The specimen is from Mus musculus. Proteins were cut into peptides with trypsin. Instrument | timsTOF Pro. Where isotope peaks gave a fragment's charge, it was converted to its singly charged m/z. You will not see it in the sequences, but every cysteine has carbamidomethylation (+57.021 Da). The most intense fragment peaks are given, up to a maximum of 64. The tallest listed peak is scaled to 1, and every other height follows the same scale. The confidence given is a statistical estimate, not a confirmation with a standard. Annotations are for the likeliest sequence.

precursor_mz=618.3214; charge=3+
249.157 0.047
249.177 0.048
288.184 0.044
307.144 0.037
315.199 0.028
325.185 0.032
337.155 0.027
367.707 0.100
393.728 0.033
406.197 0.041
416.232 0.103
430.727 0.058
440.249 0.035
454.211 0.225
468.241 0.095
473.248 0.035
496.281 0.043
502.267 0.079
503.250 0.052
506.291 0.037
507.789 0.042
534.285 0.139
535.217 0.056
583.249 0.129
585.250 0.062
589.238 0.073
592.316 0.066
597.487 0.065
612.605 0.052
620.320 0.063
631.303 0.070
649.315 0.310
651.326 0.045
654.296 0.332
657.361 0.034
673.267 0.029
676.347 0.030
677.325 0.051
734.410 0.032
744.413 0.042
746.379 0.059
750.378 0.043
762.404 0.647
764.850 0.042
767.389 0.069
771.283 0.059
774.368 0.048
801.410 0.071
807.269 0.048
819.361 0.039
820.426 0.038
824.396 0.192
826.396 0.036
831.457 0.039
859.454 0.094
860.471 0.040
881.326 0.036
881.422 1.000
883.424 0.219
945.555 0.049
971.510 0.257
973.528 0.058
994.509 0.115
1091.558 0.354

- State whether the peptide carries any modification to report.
  None to report.

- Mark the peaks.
  - 307.144: y(2)
- 454.211: y(3)
- 583.249: y(4)
- 654.296: y(5)
- 767.389: y(6)
- 824.396: y(7)
- 881.422: y(8)
- 994.509: y(9)
- 1091.558: y(10)
- 649.315: b(5)
- 762.404: b(6)
- 859.454: b(7)
- 468.241: b(4)-H2O
- 631.303: b(5)-H2O
- 734.410: a(6)
- 831.457: a(7)
- 406.197: EYL internal
- 503.250: EYLP internal

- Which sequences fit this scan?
  LDKEYLPIGGLAEFCK
Conf.: almost certain
Also possible: none in contention

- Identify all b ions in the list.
  b5, b6 and b7.

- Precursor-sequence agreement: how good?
  The theoretical m/z is 618.3220, which gives an error of -0.9 ppm.

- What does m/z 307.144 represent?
  m/z: 307.144 | Ion: y(2) | Description: the last 2 residues (CK), charge 1+